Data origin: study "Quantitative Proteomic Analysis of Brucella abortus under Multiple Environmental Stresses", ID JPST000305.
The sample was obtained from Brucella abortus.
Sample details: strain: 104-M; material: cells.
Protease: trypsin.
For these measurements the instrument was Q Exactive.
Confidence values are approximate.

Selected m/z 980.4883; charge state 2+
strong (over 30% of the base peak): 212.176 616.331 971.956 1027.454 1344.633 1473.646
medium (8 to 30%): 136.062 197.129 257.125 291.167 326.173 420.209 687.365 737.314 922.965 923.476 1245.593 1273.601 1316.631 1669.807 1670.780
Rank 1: DGRPNVAMADFVAPVESGK
Certainty: 90%
Other candidates: none
PTMs: none; Formula: C84H134N24O28S; Calculated monoisotopic mass: 1958.9520 Da; Share of listed intensity explained: 64%; Cleavages seen: 6 of 18; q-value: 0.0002; From protein: Methionine synthase (metH, Q57FI9); Location: 1063-1081; Organism: Brucella abortus; Residues the ladder does not order: G2-D10, F11-V12, P14-V15, S17-K19
Ion assignments:
mz,ion
197.129,internal PV
291.167,y3
326.173,internal PVE
420.209,y4
616.331,y6
687.365,y7
922.965,y18^2
971.956,precursor-NH3^2
1027.454,b10
1273.601,b12
1344.633,b13
1669.807,b16